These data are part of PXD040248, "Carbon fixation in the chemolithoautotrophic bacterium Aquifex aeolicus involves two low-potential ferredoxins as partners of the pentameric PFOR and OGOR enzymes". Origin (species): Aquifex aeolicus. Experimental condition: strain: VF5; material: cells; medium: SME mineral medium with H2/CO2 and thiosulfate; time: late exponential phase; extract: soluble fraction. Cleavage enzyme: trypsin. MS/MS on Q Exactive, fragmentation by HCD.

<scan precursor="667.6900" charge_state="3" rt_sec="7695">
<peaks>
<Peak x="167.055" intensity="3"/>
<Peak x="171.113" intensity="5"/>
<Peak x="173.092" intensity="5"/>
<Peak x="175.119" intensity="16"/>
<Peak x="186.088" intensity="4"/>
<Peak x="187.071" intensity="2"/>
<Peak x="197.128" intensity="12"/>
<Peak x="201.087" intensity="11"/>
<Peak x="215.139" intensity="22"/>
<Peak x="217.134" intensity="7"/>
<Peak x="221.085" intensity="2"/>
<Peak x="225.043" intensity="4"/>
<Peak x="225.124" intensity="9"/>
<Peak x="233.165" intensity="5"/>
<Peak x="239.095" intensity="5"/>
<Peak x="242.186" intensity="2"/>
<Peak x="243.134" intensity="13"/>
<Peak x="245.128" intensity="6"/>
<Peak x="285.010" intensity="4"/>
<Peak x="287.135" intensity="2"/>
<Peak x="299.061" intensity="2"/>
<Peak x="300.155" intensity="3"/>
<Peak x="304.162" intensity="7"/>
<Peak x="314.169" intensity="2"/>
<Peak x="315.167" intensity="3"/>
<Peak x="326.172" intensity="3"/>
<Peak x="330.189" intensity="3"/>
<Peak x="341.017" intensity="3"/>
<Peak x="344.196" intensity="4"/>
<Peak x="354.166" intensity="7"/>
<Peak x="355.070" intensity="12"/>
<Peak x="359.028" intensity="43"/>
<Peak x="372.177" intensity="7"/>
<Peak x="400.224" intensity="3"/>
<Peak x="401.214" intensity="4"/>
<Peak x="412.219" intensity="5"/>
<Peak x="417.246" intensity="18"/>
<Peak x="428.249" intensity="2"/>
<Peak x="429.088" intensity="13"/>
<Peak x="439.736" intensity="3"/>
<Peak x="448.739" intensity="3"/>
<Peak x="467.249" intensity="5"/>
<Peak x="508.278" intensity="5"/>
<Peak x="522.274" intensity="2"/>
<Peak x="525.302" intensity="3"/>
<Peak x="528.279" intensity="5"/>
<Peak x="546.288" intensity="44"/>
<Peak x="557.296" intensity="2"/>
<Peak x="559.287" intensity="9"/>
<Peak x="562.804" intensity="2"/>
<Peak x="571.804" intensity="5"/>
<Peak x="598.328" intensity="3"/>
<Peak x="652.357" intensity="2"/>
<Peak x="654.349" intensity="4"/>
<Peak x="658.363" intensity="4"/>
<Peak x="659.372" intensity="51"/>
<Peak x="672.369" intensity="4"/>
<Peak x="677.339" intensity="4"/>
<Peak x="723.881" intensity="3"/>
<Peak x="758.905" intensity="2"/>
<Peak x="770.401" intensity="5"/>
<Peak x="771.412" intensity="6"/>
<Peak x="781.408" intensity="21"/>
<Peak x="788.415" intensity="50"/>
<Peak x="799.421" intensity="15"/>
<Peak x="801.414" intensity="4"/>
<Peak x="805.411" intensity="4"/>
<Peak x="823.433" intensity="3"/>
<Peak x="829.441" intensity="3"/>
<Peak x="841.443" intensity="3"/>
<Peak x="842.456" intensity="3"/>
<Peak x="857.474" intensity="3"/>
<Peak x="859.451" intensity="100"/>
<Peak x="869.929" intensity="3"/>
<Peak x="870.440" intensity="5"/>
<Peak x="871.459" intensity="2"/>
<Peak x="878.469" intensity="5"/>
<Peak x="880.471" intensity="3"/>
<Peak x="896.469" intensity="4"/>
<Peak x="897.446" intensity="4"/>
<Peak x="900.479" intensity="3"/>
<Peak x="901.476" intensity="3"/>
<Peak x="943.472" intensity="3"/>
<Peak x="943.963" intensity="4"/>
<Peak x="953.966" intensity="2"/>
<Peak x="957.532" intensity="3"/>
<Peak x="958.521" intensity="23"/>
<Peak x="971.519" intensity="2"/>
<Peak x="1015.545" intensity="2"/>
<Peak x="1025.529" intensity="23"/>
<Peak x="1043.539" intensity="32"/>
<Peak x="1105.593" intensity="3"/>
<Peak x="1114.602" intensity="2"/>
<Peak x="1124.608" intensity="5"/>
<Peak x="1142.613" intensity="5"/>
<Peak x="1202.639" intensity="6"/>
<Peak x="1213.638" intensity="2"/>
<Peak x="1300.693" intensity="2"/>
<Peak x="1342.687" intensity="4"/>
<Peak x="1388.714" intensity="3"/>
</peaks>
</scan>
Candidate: ELELKGEPFVAEIEIER - 99%
Modifications: none; Molecular formula: C90H145N21O30; Theoretical neutral mass: 2000.0466 Da; Mass error: +0.8 ppm; Cleavages seen: 14 of 16; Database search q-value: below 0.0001; Protein's organism: Aquifex aeolicus; Measured neutral mass: 2000.048 Da; Order taken from the database: E1-L2, G6-E7
Peak annotations: [(171.113, "internal VA"), (173.092, "internal AE-CO"), (175.119, "y_1+"), (187.071, "internal GE"), (201.087, "internal AE"), (215.139, "a_2+"), (217.134, "internal PF-CO"), (225.124, "b_2-H2O+"), (242.186, "internal LK"), (243.134, "b_2+"), (245.128, "internal PF"), (287.135, "y_2-NH3+"), (300.155, "internal VAE"), (304.162, "y_2+"), (314.169, "internal AEI"), (315.167, "internal KGE"), (330.189, "y_5++"), (344.196, "internal PFV"), (354.166, "b_3-H2O+"), (372.177, "b_3+"), (412.219, "internal KGEP"), (417.246, "y_3+"), (428.249, "internal ELKG"), (439.736, "b_8-H2O++"), (448.739, "b_8++"), (467.249, "b_4-H2O+"), (522.274, "b_9++"), (528.279, "y_4-H2O+"), (546.288, "y_4+"), (562.804, "b_10-H2O++"), (571.804, "b_10++"), (659.372, "y_5+"), (758.905, "y_13++"), (770.401, "y_6-H2O+"), (781.408, "b_7-H2O+"), (788.415, "y_6+"), (799.421, "b_7+"), (841.443, "y_7-H2O+"), (859.451, "y_7+"), (871.459, "y_15-NH3++"), (878.469, "b_8-H2O+"), (896.469, "b_8+"), (958.521, "y_8+"), (1015.545, "a_9+"), (1025.529, "b_9-H2O+"), (1043.539, "b_9+"), (1105.593, "y_9+"), (1124.608, "b_10-H2O+"), (1142.613, "b_10+"), (1202.639, "y_10+"), (1213.638, "b_11+"), (1342.687, "b_12+"), (1388.714, "y_12+")]